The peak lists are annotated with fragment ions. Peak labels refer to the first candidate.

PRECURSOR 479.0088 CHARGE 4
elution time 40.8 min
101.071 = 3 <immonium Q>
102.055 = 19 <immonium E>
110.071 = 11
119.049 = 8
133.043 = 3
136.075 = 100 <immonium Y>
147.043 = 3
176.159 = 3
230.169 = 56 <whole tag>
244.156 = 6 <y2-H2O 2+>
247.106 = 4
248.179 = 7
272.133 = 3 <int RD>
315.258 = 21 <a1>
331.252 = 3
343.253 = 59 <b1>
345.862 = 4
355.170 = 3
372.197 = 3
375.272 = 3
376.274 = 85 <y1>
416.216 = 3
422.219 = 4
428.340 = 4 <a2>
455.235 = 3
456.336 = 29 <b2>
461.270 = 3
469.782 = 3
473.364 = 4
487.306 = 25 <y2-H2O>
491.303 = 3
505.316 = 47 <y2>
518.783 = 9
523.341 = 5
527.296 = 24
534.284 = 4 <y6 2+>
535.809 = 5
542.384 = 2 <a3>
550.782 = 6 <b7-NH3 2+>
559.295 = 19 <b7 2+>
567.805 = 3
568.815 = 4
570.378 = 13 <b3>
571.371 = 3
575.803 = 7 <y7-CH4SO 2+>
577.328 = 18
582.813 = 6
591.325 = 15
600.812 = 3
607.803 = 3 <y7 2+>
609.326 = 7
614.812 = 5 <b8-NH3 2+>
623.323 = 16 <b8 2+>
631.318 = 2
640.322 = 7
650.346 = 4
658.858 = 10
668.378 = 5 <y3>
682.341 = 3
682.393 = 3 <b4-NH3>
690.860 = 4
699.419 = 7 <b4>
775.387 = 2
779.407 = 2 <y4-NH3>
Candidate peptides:
- (tmt)-ILNEM(ox)RDQYEK(tmt): firm
Elemental formula: C77[13C]8H139N19[15N]2O26S
Matched intensity: 72%
Backbone bonds with an ion: 9 of 10
Measured neutral mass: 1912.006 Da
Order taken from the database: R6-D7

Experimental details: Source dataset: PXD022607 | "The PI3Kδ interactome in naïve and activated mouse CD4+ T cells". The sample was sourced from Mus musculus. The protease used was trypsin. Spectra were recorded on Q Exactive Plus using HCD fragmentation.